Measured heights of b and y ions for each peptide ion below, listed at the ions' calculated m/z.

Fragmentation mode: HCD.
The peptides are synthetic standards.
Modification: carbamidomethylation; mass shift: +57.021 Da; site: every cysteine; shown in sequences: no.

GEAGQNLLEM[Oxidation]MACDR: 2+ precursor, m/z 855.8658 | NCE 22
175.119: 12 y1+, 187.071: 12 b2+, 290.146: 12 y2+, 443.188: 18 b5+
450.177: 53 y3+, 521.214: 35 y4+, 557.231: 12 b6+, 652.254: 24 y5+
670.315: 29 b7+, 727.315: 29 y12++, 762.834: 53 y13++, 783.400: 12 b8+
799.290: 47 y6+, 912.442: 12 b9+, 928.332: 100 y7+, 1041.416: 94 y8+
1059.478: 12 b10+, 1190.518: 12 b11+, 1268.543: 47 y10+

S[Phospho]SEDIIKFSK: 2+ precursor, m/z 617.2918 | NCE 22
147.113: 37 y1+, 234.145: 43 y2+, 381.213: 67 y3+, 384.080: 20 b3+
425.755: 19 y7++, 490.277: 42 y8++, 499.107: 33 b4+, 509.308: 97 y4+
533.793: 95 y9++, 612.191: 42 b5+, 622.392: 100 y5+, 725.275: 24 b6+
735.476: 52 y6+, 850.503: 86 y7+

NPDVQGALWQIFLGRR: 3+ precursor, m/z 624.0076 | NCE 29
175.119: 4 y1+, 212.103: 17 b2+, 327.130: 6 b3+, 426.198: 8 b4+
445.272: 3 y7++, 538.312: 7 y8++, 554.257: 2 b5+, 594.854: 10 y9++
630.372: 9 y10++, 648.394: 1 y5+, 658.883: 100 y11++, 722.912: 98 y12++
772.446: 71 y13++, 829.960: 49 y14++, 878.486: 9 y15++

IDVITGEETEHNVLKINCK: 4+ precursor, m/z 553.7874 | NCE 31
147.113: 11 y1+, 229.118: 40 b2+, 307.143: 5 y2+, 328.187: 24 b3+
421.186: 10 y3+, 494.784: 4 y8++, 534.270: 14 y4+, 557.610: 14 y14+++
563.313: 12 y9++, 591.293: 37 y15+++, 627.835: 6 y10++, 628.988: 12 y16+++
662.365: 13 y5+, 678.359: 14 y11++, 700.353: 4 y18+++, 742.880: 18 y12++
775.449: 7 y6+, 807.401: 13 y13++, 835.912: 64 y14++, 874.518: 3 y7+
886.436: 100 y15++, 942.978: 19 y16++, 988.561: 4 y8+, 1125.620: 5 y9+

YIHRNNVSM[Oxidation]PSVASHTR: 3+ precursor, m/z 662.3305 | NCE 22
427.728: 50 y8++, 566.272: 100 b9++, 571.295: 25 y5+, 854.448: 75 y8+
854.918: 25 y15++

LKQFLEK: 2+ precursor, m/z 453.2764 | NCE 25
147.113: 15 y1+, 242.186: 23 b2+, 276.155: 7 y2+, 370.245: 8 b3+
389.239: 6 y3+, 396.734: 46 y6++, 517.313: 3 b4+, 536.308: 18 y4+
630.397: 4 b5+, 664.366: 100 y5+, 759.440: 9 b6+, 792.461: 23 y6+

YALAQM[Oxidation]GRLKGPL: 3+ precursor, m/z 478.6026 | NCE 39
132.102: 5 y1+, 229.155: 100 y2+, 235.108: 66 b2+, 286.176: 47 y3+
348.192: 3 b3+, 370.742: 2 y7++, 414.271: 15 y4+, 444.260: 6 y8++
508.289: 8 y9++, 527.355: 4 y5+, 543.808: 20 y10++, 600.350: 5 y11++
635.869: 1 y12++, 683.456: 3 y6+, 740.478: 38 y7+, 887.513: 18 y8+
1015.572: 5 y9+, 1086.609: 6 y10+

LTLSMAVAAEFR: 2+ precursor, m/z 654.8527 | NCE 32
175.119: 11 y1+, 215.139: 38 b2+, 322.187: 22 y2+, 328.223: 2 b3+
415.255: 6 b4+, 451.230: 7 y3+, 522.267: 22 y4+, 546.296: 1 b5+
593.304: 57 y5+, 617.333: 3 b6+, 692.373: 55 y6+, 763.410: 87 y7+
894.450: 48 y8+, 981.482: 100 y9+, 1094.566: 51 y10+, 1195.614: 10 y11+

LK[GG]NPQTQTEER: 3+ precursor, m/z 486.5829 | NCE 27
175.119: 6 y1+, 267.630: 5 y4++, 284.166: 14 b4++, 304.162: 20 y2+
331.659: 5 y5++, 348.195: 19 b5++, 356.229: 20 b2+, 382.183: 6 y6++
398.719: 17 b6++, 433.204: 21 y3+, 446.212: 1 y7++, 462.749: 1 b7++
470.272: 78 b3+, 494.738: 18 y8++, 513.272: 1 b8++, 534.252: 94 y4+
551.760: 7 y9++, 567.325: 4 b4+, 662.310: 61 y5+, 672.829: 4 y10++
695.383: 20 b5+, 763.358: 100 y6+, 796.431: 6 b6+, 891.417: 3 y7+
988.469: 2 y8+